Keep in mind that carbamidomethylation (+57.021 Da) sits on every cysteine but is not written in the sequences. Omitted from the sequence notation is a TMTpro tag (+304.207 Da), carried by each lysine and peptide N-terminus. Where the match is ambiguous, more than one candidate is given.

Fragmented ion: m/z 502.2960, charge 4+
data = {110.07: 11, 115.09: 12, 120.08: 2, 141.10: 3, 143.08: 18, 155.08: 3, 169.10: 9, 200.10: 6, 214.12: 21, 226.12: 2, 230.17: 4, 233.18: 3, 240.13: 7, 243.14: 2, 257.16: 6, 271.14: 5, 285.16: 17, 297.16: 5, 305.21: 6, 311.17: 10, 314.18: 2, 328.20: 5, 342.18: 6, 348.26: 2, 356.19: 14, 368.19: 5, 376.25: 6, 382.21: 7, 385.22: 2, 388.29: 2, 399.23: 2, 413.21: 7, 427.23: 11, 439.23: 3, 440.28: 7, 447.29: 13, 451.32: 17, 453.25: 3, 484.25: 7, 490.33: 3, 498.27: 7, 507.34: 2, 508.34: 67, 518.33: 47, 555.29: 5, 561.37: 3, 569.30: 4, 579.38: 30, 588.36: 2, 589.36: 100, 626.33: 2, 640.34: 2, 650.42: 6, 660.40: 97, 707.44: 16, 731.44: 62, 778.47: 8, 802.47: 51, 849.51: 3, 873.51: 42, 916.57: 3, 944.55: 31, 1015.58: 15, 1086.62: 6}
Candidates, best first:
- AAAAAAAAAAAAAAGAAGK	secure
PTMs: only the fixed ones | Precursor error: -0.8 ppm | Matched intensity: 80% | Cleavages seen: 18 of 18 | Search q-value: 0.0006 | Protein match: Solute carrier family 12 member 2 (Slc12a2, E9PTX9) | Protein positions: 89-107 | Organism: Rattus norvegicus | Observed mass: 2005.155 Da | Order taken from the database: none
Explained peaks:
451.32,y1
508.34,y2
579.38,y3
650.42,y4
707.44,y5
778.47,y6
849.51,y7
376.25,b1
447.29,b2
518.33,b3
589.36,b4
660.40,b5
731.44,b6
802.47,b7
873.51,b8
944.55,b9
1015.58,b10
1086.62,b11
561.37,y3-H2O
348.26,a1
490.33,a3
115.09,internal AA-CO
143.08,internal AA
200.10,internal AAG
214.12,internal AAA
271.14,internal AAAG
285.16,internal AAAA
305.21,intact tag

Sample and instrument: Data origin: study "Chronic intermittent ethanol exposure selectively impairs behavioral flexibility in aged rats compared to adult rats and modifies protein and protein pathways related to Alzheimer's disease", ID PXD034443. Species of origin: Rattus norvegicus. Conditions of this sample: material: hippocampus; time: aged (70 weeks old at start); tmt mix: ethanol gavage and water gavage rats; fraction: 19. enzyme=trypsin. Instrument: Q Exactive HF.